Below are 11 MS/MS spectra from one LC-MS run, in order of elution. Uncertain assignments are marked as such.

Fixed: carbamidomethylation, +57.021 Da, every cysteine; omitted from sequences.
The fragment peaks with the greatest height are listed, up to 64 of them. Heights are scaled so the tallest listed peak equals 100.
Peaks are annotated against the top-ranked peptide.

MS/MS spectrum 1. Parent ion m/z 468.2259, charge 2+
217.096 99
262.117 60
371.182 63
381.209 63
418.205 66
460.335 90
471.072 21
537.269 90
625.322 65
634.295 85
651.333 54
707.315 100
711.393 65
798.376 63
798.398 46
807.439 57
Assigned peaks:
537.269 y4
651.333 y5
798.398 y6
634.295 y5-NH3
371.182 a3
Best candidate: HFNFNTR [0.98]
Theoretical neutral mass: 934.4409 Da

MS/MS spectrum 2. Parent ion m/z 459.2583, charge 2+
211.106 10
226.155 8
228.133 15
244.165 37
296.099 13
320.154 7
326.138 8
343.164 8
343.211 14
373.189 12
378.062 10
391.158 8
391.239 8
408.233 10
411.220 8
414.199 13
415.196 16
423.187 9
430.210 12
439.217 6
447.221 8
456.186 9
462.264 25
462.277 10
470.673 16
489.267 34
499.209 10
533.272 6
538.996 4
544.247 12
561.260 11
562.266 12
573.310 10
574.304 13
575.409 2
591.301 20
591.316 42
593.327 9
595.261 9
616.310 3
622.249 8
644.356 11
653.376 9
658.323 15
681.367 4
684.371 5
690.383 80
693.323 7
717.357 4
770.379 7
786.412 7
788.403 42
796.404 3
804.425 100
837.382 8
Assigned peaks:
244.165 y2
391.239 y3
462.277 y4
591.316 y5
690.383 y6
804.425 y7
228.133 b2
226.155 y2-H2O
573.310 y5-H2O
786.412 y7-H2O
211.106 b2-NH3
439.217 b4-NH3
343.164 internal NVE
414.199 internal NVEA
Best candidate: INVEAFPK [0.99]
Theoretical neutral mass: 916.5018 Da

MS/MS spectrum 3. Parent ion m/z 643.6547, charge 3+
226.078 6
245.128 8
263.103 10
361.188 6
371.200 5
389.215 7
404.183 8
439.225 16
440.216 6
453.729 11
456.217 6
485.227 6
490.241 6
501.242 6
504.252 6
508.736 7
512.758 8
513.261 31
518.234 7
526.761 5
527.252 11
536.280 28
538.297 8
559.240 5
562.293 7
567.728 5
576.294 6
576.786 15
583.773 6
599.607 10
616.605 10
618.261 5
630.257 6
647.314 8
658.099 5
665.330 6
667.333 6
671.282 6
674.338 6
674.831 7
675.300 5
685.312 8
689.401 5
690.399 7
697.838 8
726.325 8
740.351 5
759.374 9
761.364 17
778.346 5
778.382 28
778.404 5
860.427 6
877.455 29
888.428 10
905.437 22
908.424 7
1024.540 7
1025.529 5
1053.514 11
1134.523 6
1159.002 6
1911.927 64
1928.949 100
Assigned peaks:
389.215 y3
536.280 y4
778.382 y6
877.455 y7
439.225 y7++
1024.540 y8
512.758 y8++
905.437 b8
526.761 b9++
576.294 b10++
647.314 y5-NH3
761.364 y6-NH3
860.427 y7-NH3
504.252 y8-NH3++
740.351 b7-H2O
518.234 b9-NH3++
1928.949 prec
361.188 internal FVN
Best candidate: KADKAEDFFVNQFQNK [0.90]
Theoretical neutral mass: 1927.9428 Da

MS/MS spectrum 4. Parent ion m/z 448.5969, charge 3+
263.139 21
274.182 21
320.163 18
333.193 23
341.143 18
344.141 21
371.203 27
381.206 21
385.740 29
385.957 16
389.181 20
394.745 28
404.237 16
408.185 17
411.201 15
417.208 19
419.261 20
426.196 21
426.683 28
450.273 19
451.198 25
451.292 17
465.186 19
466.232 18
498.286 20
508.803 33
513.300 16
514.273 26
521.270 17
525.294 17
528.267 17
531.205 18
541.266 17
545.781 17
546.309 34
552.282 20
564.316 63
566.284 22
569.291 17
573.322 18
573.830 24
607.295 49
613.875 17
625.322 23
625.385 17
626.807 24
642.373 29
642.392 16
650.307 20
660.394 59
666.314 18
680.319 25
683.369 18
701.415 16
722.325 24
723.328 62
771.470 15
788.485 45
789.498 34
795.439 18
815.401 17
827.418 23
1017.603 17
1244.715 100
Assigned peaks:
660.394 y6
788.485 y7
394.745 y7++
451.292 y8++
508.803 y9++
573.322 y10++
1244.715 y11
642.373 y6-H2O
771.470 y7-NH3
385.740 y7-H2O++
564.316 y10-H2O++
Best candidate: VVEDIKTELGLK [0.99]
Theoretical neutral mass: 1342.7708 Da

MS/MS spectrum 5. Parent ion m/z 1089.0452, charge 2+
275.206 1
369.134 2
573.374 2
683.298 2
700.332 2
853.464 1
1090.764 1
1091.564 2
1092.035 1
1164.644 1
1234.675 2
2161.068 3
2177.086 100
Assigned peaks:
275.206 y2
573.374 y5
1234.675 y12
700.332 b8
683.298 b8-NH3
2177.086 prec
Best candidate: GTNAEGAVDQASFDAGIANIKK [0.60]; or anything else [0.40]

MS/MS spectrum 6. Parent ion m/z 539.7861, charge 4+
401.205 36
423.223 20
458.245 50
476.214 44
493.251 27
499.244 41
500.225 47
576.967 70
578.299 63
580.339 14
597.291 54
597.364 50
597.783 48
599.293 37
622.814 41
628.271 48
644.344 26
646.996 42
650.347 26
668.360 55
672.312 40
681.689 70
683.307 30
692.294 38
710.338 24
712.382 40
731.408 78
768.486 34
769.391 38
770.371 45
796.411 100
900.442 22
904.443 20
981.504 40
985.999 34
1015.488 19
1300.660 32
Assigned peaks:
423.223 y3
650.347 y5
458.245 y7++
622.814 y10++
796.411 y13++
576.967 y14+++
681.689 y17+++
712.382 b6
981.504 b9-H2O
493.251 internal IHQN
Best candidate: ISNLHFTVSEIHQNLFEK [0.90]
Theoretical neutral mass: 2155.1062 Da

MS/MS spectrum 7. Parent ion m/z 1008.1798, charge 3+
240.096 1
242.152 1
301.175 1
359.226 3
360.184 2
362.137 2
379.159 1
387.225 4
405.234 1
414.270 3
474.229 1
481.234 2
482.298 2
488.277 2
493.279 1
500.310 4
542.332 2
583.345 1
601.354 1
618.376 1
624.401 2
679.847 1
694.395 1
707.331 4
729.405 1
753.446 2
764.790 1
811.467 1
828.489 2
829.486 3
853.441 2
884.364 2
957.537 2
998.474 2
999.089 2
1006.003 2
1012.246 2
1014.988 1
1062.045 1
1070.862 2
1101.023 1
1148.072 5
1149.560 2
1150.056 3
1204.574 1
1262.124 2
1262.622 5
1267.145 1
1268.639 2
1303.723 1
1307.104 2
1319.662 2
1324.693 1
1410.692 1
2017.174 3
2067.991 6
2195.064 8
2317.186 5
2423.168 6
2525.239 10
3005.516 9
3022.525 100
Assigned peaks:
414.270 y4
624.401 y6
753.446 y7
853.441 y15++
2195.064 y20
1262.124 y23++
387.225 b4
500.310 b5
601.354 b6
729.405 b7
828.489 b8
482.298 b5-H2O
583.345 b6-H2O
811.467 b8-NH3
359.226 a4
3022.525 prec
1262.622 y23++ iso1
Best candidate: TSVVITQVQGSCGCTATDYIKEPILPGK [0.90]
Theoretical neutral mass: 3021.5151 Da

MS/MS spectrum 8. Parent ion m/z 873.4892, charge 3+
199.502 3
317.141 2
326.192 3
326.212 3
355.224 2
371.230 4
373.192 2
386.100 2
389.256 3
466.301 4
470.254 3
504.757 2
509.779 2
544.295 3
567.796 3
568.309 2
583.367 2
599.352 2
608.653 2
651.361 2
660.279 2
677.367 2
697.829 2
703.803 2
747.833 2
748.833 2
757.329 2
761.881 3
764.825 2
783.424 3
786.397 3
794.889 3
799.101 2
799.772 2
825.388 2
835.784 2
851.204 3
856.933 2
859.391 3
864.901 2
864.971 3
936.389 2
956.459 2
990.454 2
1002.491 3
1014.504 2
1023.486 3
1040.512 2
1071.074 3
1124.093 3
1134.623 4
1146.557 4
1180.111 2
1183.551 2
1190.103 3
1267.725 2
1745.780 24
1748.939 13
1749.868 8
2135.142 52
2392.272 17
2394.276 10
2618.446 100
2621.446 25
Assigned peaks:
1134.623 y10
2135.142 y19
2392.272 y22
371.230 b4
783.424 b8
466.301 b5-H2O
2618.446 prec
568.309 internal PDKNL
Best candidate: IIGSIPSDKEIIFAPDKNLGSYLK [0.90]
Theoretical neutral mass: 2617.4367 Da

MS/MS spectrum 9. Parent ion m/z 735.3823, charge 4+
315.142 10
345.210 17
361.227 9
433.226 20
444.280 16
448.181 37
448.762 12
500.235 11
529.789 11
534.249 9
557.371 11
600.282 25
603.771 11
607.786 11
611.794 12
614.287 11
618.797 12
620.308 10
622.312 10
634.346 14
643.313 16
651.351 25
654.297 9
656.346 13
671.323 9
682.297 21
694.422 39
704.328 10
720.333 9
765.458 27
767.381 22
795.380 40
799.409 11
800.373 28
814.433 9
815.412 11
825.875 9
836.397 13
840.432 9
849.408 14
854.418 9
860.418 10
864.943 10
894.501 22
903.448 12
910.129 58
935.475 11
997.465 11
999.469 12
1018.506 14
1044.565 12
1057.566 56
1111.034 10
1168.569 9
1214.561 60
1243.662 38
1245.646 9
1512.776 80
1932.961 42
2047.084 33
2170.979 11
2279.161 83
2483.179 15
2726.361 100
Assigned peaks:
345.210 y3
444.280 y4
557.371 y5
694.422 y6
765.458 y7
894.501 y8
1057.566 y9
1243.662 y10
1512.776 y13
2279.161 y20
860.418 y23+++
2726.361 y24
643.313 b6-NH3
448.181 internal FAND
Best candidate: VIFANDPHIGFSQPATWYEAHIVTPK [0.90]
Theoretical neutral mass: 2937.4814 Da

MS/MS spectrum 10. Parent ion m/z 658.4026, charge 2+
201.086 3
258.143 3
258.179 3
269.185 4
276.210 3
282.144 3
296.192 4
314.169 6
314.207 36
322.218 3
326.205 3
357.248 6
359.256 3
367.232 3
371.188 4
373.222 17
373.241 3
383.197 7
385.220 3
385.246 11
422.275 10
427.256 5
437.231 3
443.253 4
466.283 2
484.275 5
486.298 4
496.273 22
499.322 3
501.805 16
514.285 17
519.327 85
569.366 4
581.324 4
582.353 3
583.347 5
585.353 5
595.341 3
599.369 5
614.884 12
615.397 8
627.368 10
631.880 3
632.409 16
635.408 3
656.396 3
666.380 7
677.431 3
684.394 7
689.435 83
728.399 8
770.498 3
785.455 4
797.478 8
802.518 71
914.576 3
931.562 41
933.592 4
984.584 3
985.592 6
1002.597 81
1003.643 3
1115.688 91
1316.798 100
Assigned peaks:
422.275 y3
519.327 y4
632.409 y5
689.435 y6
802.518 y7
931.562 y8
466.283 y8++
1002.597 y9
501.805 y9++
1115.688 y10
614.884 y11++
314.207 b3
385.246 b4
514.285 b5
627.368 b6
684.394 b7
797.478 b8
585.353 b11++
258.179 y2-NH3
615.397 y5-NH3
984.584 y9-H2O
296.192 b3-H2O
367.232 b4-H2O
496.273 b5-H2O
666.380 b7-H2O
357.248 a4
656.396 a7
201.086 internal AE
314.169 internal LAE
373.222 internal PFK
427.256 internal LLAE
Best candidate: SLLAELGLPFKK [0.99]
Theoretical neutral mass: 1314.7911 Da

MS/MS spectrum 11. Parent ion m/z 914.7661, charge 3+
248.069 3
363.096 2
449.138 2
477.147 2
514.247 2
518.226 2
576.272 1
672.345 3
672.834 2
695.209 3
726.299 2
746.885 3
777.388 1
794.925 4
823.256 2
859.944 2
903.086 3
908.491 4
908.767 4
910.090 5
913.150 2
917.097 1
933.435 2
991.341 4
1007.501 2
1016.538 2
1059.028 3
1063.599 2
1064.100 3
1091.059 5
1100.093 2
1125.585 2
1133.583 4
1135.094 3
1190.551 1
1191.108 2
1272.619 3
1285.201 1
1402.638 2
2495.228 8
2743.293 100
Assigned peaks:
672.345 y12++
908.491 y16++
1016.538 y18++
1133.583 y20++
2495.228 y22
248.069 b2
363.096 b3
477.147 b4
823.256 b7-NH3
908.767 prec-H2O+++
Best candidate: SCDNSFESVILFGHNEAITNFVNK [0.90]
Theoretical neutral mass: 2741.2755 Da

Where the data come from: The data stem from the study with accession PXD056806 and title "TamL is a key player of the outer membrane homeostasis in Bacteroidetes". The sample derives from Flavobacterium johnsoniae. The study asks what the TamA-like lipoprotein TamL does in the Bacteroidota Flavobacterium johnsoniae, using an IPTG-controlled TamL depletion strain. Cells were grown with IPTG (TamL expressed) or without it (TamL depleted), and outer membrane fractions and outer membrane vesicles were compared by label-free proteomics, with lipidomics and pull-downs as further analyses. Conditions of this sample: medium: CYE medium. Peptides were generated by digestion with trypsin. MS instrument: timsTOF Pro.